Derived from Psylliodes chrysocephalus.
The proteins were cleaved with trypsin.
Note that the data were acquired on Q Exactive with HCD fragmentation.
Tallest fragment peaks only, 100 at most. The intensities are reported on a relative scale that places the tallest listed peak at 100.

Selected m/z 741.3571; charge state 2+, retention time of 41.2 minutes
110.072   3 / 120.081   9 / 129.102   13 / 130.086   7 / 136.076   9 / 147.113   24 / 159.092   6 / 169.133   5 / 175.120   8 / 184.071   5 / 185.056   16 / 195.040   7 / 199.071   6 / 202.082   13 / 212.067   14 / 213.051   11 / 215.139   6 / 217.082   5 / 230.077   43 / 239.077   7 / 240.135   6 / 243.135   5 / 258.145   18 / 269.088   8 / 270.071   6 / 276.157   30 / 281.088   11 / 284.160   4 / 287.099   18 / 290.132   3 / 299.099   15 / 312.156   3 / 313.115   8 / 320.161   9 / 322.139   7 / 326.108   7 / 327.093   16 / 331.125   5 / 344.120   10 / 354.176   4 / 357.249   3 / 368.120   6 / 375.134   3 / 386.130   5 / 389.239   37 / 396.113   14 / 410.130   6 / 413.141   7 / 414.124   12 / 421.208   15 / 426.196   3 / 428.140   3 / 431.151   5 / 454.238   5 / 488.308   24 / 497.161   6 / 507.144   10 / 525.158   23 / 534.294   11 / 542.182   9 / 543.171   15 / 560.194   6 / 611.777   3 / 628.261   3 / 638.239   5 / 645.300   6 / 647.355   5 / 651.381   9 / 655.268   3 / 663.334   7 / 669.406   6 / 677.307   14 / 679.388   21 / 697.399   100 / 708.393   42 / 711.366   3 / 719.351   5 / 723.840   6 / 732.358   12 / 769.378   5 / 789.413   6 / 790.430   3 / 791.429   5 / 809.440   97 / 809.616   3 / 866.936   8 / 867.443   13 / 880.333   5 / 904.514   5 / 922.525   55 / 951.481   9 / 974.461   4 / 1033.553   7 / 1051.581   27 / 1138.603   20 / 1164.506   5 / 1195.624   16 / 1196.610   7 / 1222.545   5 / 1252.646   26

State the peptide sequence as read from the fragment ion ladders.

The precursor at m/z 741.3571 with charge 2+ has a neutral mass of 1480.700 Da.

The y series goes from the C-terminus, and its starting value is water plus a proton (19.018):
y1 147.113: +128.095 = K
y2 276.157: +129.044 = E
y3 389.239: +113.082 = L/I
y4 488.308: +99.069 = V
y6 708.393: +220.085 = perhaps G + Y (order unknown)
y7 809.440: +101.047 = T
y8 922.525: +113.085 = L/I
y10 1138.603: +216.078 = perhaps D + T, or E + S (order unknown)
y11 1195.624: +57.021 = G
y12 1252.646: +57.022 = G
What remains between the final y ion and the whole peptide (MH+)? 229.06 = perhaps D + N (order unknown)

b series from the N-terminal end, starting value H+ (1.007):
b2 230.077: +229.070 = perhaps D + N (order unknown)
b3 287.099: +57.022 = G
b4 344.120: +57.021 = G
b5 431.151: +87.031 = S
b6 560.194: +129.043 = E

Putting the steps together: <gap 229.070>GGSELT<gap 220.085>VLEK. This is not a full sequence. Leu and Ile weigh the same, so both are written L.

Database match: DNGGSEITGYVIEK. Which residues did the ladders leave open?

- DN: calculated 229.070, observed 229.070
- GY: calculated 220.085, observed 220.085
The whole peptide comes to 1480.705 Da, against 1480.700 measured.

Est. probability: 0.99
Peak labels: y1-H2O (129.102) | y1-NH3 (130.086) | imm Y (136.076) | y1 (147.113) | int(SE-H2O) (199.071) | a2 (202.082) | b2-H2O (212.067) | b2-NH3 (213.051) | int(IT) (215.139) | int(SE) (217.082) | b2 (230.077) | int(EI) (243.135) | y2-H2O (258.145) | b3-H2O (269.088) | b3-NH3 (270.071) | y2 (276.157) | b3 (287.099) | int(GYV) (320.161) | int(TGY) (322.139) | b4-H2O (326.108) | b4-NH3 (327.093) | int(GGSE) (331.125) | b4 (344.120) | y3 (389.239) | b5-H2O (413.141) | b5-NH3 (414.124) | int(TGYV) (421.208) | b5 (431.151) | y4 (488.308) | b6-H2O (542.182) | b6-NH3 (543.171) | b6 (560.194) | b7-H2O (655.268) | y6 (708.393) | parent-H2O^2+ (732.358) | y7-H2O (791.429) | y7 (809.440) | y8-H2O (904.514) | y8 (922.525) | y9-H2O (1033.553) | y10 (1138.603) | y11 (1195.624) | y12 (1252.646)